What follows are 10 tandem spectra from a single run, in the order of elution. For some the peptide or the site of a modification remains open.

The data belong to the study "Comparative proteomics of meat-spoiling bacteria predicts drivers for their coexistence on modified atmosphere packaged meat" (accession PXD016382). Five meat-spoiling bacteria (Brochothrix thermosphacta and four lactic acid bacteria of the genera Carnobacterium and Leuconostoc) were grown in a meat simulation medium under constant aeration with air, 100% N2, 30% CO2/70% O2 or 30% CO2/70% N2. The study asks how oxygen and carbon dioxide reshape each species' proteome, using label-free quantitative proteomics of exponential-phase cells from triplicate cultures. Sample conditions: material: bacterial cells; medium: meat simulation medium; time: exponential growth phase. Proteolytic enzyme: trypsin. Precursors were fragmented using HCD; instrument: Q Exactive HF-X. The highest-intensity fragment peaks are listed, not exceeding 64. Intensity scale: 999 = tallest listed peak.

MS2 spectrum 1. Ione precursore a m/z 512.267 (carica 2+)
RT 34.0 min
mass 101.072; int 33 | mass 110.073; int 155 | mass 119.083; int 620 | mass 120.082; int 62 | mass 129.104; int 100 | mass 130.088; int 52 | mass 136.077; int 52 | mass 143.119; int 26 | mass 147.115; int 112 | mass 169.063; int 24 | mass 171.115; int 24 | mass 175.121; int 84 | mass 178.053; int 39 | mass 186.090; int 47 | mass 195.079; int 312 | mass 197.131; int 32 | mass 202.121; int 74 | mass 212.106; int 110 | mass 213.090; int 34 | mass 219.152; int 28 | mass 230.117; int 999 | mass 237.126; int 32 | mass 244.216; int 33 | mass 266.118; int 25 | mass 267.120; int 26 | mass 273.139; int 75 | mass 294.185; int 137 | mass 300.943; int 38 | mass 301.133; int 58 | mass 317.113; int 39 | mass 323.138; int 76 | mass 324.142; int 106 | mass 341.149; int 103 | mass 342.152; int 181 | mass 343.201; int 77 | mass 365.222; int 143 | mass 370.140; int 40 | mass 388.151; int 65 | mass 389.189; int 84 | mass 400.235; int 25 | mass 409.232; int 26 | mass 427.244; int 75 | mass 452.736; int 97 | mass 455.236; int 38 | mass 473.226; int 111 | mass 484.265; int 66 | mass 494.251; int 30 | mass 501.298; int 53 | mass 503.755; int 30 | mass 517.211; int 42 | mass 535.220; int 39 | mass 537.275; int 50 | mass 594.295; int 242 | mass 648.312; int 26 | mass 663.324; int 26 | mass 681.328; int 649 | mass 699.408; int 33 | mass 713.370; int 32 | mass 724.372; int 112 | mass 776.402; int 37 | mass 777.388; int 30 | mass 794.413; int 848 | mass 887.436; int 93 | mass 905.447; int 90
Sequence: TQLSGGDAFK 99%
Calculated mass: 1022.5033 Da
Organism: Leuconostoc gelidum
Order not fixed by the main ion series: T1-Q2, G6-D7
What each peak is:
147.115	y1+
294.185	y2+
365.222	y3+
537.275	y5+
594.295	y6+
681.328	y7+
794.413	y8+
230.117	b2+
343.201	b3+
129.104	y1-H2O+
130.088	y1-NH3+
663.324	y7-H2O+
776.402	y8-H2O+
777.388	y8-NH3+
905.447	y9-NH3+
452.736	y9-H2O++
212.106	b2-H2O+
213.090	b2-NH3+
202.121	a2+
503.755	parent-NH3++
317.113	int. SGGD
101.072	Imm-Q
120.082	Imm-F

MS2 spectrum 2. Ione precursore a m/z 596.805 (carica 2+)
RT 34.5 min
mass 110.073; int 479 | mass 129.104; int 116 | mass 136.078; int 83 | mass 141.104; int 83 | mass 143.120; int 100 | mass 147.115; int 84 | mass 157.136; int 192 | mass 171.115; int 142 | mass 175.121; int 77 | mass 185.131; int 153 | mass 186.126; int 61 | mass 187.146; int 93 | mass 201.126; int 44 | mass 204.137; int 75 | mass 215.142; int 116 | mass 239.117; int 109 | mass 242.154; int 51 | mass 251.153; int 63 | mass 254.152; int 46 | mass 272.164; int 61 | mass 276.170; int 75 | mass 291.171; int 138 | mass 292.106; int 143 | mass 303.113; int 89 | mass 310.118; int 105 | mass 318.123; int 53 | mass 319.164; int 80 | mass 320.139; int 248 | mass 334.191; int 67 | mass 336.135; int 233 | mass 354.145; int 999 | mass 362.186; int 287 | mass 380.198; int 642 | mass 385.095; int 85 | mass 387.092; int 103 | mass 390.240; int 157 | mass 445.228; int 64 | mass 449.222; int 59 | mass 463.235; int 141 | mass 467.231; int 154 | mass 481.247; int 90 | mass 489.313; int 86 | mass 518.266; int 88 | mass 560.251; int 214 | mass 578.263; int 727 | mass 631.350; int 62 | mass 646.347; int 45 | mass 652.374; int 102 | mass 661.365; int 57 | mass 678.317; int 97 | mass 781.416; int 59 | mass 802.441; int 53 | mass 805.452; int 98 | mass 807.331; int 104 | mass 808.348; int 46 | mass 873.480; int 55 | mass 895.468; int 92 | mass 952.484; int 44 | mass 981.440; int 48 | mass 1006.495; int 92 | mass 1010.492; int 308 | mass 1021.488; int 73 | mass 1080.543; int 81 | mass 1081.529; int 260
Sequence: TAM(ox)AGVLVDDGK 90%
Calculated mass: 1191.5805 Da
Order not fixed by the main ion series: T1-M3, G5-V6, L7-D9
What each peak is:
147.115	y1+
204.137	y2+
319.164	y3+
646.347	y6+
802.441	y8+
873.480	y9+
129.104	y1-H2O+
186.126	y2-H2O+

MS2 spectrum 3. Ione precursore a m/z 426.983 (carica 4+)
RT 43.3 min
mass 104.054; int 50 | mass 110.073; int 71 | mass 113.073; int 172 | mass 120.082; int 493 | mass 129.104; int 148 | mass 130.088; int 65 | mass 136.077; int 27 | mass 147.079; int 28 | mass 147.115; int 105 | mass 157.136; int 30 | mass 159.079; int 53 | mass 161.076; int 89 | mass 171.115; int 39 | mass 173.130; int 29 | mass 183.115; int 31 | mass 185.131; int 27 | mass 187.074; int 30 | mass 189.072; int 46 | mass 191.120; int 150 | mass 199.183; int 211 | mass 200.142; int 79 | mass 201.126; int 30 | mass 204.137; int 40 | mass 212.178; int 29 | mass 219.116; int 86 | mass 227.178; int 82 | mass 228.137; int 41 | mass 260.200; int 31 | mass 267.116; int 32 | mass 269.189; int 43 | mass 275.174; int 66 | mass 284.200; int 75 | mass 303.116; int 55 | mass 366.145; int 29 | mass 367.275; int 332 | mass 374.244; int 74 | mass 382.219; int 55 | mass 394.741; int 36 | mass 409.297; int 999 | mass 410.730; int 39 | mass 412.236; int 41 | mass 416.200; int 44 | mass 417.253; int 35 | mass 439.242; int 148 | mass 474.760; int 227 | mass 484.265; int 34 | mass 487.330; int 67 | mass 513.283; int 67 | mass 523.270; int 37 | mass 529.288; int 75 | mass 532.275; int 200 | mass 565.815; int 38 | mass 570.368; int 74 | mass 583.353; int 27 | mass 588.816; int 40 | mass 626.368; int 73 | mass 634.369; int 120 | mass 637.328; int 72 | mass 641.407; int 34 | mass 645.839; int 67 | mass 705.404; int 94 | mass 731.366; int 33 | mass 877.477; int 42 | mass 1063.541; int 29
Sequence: ILGMNLDAGGHLTHGAK 99%
Calculated mass: 1703.8777 Da
Order not fixed by the main ion series: G15-A16
What each peak is:
147.115	y1+
275.174	y3+
412.236	y4+
513.283	y5+
626.368	y6+
382.219	y7++
410.730	y8++
877.477	y9+
439.242	y9++
474.760	y10++
1063.541	y11+
532.275	y11++
588.816	y12++
645.839	y13++
227.178	b2+
284.200	b3+
529.288	b5+
129.104	y1-H2O+
130.088	y1-NH3+
200.142	y2-H2O+
201.126	y2-NH3+
523.270	y11-H2O++
637.328	y13-NH3++
199.183	a2+
303.116	int. GMN
416.200	int. LGMN
104.054	Imm-M
110.073	Imm-H
Probable co-eluting peptide: FAM(ox)IGLGK, 2+, precursor 426.74. Ions: y2+ 204.137, b2+ 219.116, y4+ 374.244, y5+ 487.330, y6+ 634.369, y7+ 705.404

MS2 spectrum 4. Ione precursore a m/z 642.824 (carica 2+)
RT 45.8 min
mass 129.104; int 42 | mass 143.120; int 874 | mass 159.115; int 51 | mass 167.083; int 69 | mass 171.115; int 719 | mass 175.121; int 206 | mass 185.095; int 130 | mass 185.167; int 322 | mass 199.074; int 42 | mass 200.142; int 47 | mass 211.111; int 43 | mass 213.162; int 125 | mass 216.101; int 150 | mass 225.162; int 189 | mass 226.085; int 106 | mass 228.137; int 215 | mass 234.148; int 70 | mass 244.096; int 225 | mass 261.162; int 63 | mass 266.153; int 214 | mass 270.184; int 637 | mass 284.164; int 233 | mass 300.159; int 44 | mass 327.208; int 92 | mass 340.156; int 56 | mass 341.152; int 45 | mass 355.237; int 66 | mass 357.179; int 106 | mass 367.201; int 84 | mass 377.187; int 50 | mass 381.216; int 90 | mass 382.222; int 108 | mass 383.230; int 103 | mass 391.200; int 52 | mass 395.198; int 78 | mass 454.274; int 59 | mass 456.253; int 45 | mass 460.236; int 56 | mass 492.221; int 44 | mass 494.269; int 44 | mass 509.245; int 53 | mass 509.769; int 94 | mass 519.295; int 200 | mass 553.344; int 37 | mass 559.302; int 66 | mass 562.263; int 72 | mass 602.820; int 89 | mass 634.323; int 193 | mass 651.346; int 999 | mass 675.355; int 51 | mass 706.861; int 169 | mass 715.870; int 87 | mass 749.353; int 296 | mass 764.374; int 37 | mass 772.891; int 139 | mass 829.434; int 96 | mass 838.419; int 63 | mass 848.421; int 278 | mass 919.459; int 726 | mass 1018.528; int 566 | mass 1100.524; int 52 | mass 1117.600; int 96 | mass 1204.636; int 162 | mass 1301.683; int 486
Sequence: IADFYLANSDR 90%
Calculated mass: 1283.6146 Da
Order not fixed by the main ion series: I1-A2, A7-N8, S9-D10
What each peak is:
175.121	y1+
377.187	y3+
562.263	y5+
675.355	y6+
838.419	y7+
1100.524	y9+
300.159	b3+
Probable co-eluting peptide: GIVLNEPSVVAVDDKTDR, 3+, precursor 643.02. Ions: b2+ 171.115, b3+ 270.184, y3+ 391.200, y4+ 519.295, y5+ 634.323, y6+ 749.353, y7+ 848.421, y8+ 919.459, y9+ 1018.528, y10+ 1117.600, y11+ 1204.636, y12+ 1301.683

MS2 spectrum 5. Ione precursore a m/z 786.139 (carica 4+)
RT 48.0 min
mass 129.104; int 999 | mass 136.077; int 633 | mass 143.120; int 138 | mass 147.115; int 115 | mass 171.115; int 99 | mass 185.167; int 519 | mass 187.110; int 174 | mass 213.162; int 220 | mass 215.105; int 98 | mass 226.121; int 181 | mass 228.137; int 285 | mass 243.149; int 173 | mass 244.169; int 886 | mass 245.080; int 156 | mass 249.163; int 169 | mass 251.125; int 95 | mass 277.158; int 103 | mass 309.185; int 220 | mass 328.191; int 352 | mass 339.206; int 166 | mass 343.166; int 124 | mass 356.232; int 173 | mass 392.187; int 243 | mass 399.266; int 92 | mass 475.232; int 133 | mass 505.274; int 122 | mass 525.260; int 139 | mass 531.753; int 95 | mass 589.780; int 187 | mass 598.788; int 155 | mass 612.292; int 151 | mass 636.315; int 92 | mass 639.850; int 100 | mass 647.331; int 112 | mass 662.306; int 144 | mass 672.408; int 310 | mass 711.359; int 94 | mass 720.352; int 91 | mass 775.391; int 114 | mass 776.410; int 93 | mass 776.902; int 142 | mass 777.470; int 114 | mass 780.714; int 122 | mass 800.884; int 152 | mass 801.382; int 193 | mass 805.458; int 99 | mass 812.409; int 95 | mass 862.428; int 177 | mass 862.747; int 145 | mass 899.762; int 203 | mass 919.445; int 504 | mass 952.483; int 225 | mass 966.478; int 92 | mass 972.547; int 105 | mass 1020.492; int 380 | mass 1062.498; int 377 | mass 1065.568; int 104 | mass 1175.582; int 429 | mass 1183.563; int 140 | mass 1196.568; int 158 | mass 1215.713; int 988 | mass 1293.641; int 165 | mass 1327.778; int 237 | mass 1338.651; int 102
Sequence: LVDVQWENEEGLKPNYDADLTVHGENR with an M+1 precursor 50%; else LVDVQWEDEEGLKPNYDADLTVHGENR 40%
What each peak is (top candidate):
475.232	y4+
612.292	y5+
711.359	y6+
812.409	y7+
800.884	y14++
862.747	y22+++
213.162	b2+
328.191	b3+
966.478	b8-H2O+
185.167	a2+
136.077	Imm-Y
801.382	y14++ isotope
Probable co-eluting peptide: AVQEAHPDVDIYTGSLDDGLDK, 3+, precursor 786.72. Ions: y1+ 147.115, b2+ 171.115, b6+ 636.315, y6+ 662.306, y7+ 775.391, y8+ 862.428, y9+ 919.445, y10+ 1020.492, b10+ 1062.498, b11+ 1175.582, y11+ 1183.563, b12+ 1338.651

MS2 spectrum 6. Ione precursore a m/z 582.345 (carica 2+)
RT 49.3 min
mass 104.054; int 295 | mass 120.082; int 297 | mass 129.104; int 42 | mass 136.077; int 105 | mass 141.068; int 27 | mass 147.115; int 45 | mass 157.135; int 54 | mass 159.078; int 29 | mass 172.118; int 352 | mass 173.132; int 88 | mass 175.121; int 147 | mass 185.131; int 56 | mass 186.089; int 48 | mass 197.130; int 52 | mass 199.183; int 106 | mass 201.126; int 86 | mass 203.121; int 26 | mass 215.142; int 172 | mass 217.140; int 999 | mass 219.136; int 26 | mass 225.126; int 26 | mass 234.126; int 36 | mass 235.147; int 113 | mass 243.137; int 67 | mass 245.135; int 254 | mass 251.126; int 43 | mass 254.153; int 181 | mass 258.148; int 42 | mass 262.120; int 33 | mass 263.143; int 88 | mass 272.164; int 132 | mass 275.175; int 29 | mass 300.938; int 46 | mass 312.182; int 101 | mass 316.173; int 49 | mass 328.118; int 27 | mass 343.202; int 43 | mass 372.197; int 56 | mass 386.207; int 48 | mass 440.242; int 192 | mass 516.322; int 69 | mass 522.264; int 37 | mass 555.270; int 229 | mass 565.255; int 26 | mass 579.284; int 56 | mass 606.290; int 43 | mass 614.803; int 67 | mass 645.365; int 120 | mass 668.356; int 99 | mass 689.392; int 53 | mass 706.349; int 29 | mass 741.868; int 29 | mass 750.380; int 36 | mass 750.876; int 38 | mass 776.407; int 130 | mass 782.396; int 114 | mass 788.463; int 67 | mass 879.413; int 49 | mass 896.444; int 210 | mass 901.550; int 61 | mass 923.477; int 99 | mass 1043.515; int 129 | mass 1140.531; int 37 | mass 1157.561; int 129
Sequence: VYIVSGLEVGK 90%
Calculated mass: 1162.6598 Da
Organism: Leuconostoc gelidum
Order not fixed by the main ion series: V1-Y2, S5-G10
What each peak is:
147.115	y1+
689.392	y7+
788.463	y8+
901.550	y9+
263.143	b2+
129.104	y1-H2O+
245.135	b2-H2O+
235.147	a2+
136.077	Imm-Y
Probable co-eluting peptide: ELFMELQQK, 2+, precursor 583.31. Ions: b2+ 243.137, y2+ 275.175, y4+ 516.322, y5+ 645.365, y6+ 776.407, y7+ 923.477

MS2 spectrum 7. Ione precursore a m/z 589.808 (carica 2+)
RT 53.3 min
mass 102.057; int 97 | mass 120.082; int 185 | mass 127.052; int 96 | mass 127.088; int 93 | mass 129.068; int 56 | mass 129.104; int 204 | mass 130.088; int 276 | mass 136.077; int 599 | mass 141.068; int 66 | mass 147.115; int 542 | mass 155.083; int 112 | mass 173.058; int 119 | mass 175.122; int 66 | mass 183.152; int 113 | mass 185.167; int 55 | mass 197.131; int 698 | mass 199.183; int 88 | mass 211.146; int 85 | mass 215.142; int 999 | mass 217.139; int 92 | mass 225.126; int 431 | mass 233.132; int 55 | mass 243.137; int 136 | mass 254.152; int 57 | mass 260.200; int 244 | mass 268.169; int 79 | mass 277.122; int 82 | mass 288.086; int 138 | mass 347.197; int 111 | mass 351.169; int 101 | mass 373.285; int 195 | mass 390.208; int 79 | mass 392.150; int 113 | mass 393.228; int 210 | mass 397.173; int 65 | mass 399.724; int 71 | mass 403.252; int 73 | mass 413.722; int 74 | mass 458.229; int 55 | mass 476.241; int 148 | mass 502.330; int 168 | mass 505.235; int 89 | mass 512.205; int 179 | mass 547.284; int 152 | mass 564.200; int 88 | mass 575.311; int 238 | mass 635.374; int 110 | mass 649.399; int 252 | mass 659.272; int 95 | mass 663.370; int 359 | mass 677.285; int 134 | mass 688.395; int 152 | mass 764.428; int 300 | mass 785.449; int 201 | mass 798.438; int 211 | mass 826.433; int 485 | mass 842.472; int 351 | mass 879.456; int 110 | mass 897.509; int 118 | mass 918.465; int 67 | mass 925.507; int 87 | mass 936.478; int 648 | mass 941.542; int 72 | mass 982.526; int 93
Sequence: ELGDDFELIK 99%
Calculated mass: 1177.5867 Da
Order not fixed by the main ion series: E1-L2
What each peak is:
147.115	y1+
260.200	y2+
373.285	y3+
502.330	y4+
649.399	y5+
764.428	y6+
879.456	y7+
936.478	y8+
243.137	b2+
677.285	b6+
129.104	y1-H2O+
130.088	y1-NH3+
918.465	y8-H2O+
225.126	b2-H2O+
397.173	b4-H2O+
512.205	b5-H2O+
659.272	b6-H2O+
102.057	a1+
215.142	a2+
173.058	int. GD
277.122	int. FE
288.086	int. GDD
390.208	int. FEL
392.150	int. DFE
505.235	int. DFEL
120.082	Imm-F

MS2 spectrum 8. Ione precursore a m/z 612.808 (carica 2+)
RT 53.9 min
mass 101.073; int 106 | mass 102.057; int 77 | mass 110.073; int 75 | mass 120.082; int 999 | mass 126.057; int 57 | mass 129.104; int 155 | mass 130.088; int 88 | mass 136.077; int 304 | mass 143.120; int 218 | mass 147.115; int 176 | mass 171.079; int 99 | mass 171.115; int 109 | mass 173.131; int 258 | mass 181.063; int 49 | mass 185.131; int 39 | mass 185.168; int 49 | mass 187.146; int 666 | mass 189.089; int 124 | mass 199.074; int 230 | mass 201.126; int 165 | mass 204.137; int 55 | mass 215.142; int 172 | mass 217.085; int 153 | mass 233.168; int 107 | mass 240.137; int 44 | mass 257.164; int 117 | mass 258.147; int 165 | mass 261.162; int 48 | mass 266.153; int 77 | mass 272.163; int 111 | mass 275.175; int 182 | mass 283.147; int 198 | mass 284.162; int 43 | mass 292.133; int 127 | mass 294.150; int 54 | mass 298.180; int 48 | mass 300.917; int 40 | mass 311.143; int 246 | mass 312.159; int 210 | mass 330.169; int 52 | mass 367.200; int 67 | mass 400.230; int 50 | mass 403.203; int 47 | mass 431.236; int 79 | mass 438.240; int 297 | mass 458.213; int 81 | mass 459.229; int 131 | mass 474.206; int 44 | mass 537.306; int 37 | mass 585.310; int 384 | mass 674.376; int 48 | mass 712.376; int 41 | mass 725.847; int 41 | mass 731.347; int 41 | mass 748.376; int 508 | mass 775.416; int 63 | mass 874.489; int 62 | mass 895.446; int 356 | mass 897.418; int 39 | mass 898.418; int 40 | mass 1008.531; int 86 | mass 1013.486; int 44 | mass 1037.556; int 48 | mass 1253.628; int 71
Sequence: ESLFYFYQK 99%
Calculated mass: 1223.5863 Da
Organism: Leuconostoc gelidum
Order not fixed by the main ion series: E1-S2
What each peak is:
147.115	y1+
275.175	y2+
438.240	y3+
585.310	y4+
748.376	y5+
895.446	y6+
1008.531	y7+
217.085	b2+
330.169	b3+
129.104	y1-H2O+
130.088	y1-NH3+
257.164	y2-H2O+
258.147	y2-NH3+
731.347	y5-NH3+
199.074	b2-H2O+
312.159	b3-H2O+
459.229	b4-H2O+
102.057	a1+
189.089	a2+
173.131	int. SL-CO
201.126	int. SL
233.168	int. LF-CO
261.162	int. LF
283.147	int. FY-CO
292.133	int. YQ
311.143	int. FY
458.213	int. FYF
474.206	int. YFY
101.073	Imm-Q
120.082	Imm-F
136.077	Imm-Y
Probable co-eluting peptide: TITVAVDTYVTHAVYGK, 3+, precursor 613.34. Ions: y2+ 204.137, b2+ 215.142, y3+ 367.200, y5+ 537.306, y7+ 775.416, y8+ 874.489, y9+ 1037.556, y11+ 1253.628

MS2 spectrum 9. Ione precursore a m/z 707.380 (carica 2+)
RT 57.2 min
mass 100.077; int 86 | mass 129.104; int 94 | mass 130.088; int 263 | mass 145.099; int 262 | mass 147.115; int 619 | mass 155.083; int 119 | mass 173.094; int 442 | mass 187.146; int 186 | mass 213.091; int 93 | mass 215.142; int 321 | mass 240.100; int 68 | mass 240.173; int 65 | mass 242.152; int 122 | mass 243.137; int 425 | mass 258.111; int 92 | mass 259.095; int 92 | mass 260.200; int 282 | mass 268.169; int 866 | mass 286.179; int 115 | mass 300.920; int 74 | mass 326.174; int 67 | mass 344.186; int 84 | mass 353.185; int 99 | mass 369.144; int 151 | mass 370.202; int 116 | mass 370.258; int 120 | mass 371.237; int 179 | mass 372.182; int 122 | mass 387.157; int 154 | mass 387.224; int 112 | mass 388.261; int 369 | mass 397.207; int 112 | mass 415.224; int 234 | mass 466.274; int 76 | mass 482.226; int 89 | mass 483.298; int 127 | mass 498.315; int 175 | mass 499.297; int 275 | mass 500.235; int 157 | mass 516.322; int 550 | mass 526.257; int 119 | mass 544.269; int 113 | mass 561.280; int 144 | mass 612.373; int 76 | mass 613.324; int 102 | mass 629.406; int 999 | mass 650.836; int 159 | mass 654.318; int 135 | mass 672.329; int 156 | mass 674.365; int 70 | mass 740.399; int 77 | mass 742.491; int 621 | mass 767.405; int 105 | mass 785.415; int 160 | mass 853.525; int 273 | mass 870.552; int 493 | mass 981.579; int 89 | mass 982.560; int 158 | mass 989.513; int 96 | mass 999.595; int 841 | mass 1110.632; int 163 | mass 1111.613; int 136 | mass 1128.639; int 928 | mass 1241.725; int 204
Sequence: LPDVDSLLGPEMK 90%
Calculated mass: 1412.7221 Da
Order not fixed by the main ion series: P2-D3, D5-L7, G9-M12
What each peak is:
147.115	y1+
561.280	y5+
674.365	y6+
989.513	y9+
650.836	y12++
326.174	b3+
740.399	b7+
129.104	y1-H2O+
130.088	y1-NH3+
Probable co-eluting peptide: ATIEEQLLQQIK, 2+, precursor 707.41. Ions: b2+ 173.094, y2+ 260.200, b3+ 286.179, y3+ 388.261, b4+ 415.224, y4+ 516.322, b5+ 544.269, y5+ 629.406, b6+ 672.329, y6+ 742.491, b7+ 785.415, y7+ 870.552, y8+ 999.595, y9+ 1128.639, y10+ 1241.725

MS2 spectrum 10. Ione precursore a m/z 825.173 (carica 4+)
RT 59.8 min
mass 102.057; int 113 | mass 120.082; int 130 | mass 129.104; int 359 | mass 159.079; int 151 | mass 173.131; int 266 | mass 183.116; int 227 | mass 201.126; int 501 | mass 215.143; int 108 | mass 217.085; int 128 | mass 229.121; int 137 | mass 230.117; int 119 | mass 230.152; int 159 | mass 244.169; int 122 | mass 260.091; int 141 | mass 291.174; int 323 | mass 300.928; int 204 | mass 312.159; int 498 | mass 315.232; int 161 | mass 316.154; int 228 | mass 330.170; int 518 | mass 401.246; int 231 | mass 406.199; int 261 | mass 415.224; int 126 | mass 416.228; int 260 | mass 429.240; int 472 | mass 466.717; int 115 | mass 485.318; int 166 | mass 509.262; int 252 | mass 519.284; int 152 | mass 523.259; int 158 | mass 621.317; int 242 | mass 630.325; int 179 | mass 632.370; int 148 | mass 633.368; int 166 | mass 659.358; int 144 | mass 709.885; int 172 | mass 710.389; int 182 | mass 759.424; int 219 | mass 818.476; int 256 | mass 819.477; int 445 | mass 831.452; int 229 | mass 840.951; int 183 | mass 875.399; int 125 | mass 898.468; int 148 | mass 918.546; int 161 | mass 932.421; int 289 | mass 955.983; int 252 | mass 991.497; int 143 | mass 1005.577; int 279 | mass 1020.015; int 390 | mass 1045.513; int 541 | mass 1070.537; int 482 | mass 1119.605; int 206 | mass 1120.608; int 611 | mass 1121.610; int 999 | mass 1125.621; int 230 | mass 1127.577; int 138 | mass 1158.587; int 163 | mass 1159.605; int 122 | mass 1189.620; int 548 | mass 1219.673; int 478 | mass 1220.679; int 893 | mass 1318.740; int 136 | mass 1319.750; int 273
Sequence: SGDMDKIQGLITGADDYVTKPFNPLEVM(ox)AR 99%
Calculated mass: 3296.6057 Da
Order not fixed by the main ion series: S1-D3, M4-Q8, P21-N23, P24-R30
What each peak is:
831.452	y7+
416.228	y7++
1189.620	y10+
659.358	y11++
709.885	y12++
759.424	y13++
840.951	y14++
898.468	y15++
955.983	y16++
991.497	y17++
1020.015	y18++
1070.537	y19++
260.091	b3+
875.399	b8+
932.421	b9+
466.717	b9++
1045.513	b10+
523.259	b10++
1158.587	b11+
630.325	b12++
1125.621	y10-CH4SO+
621.317	b12-H2O++
230.117	int. TGA
102.057	Imm-E
120.082	Imm-F
710.389	y12++ isotope
Probable co-eluting peptide: LSEVVDSVSVLLSGDK, 2+, precursor 823.96. Ions: b2+ 201.126, b3+ 330.170, y4+ 406.199, b4+ 429.240, y5+ 519.284, y6+ 632.370, y8+ 818.476, y11+ 1119.605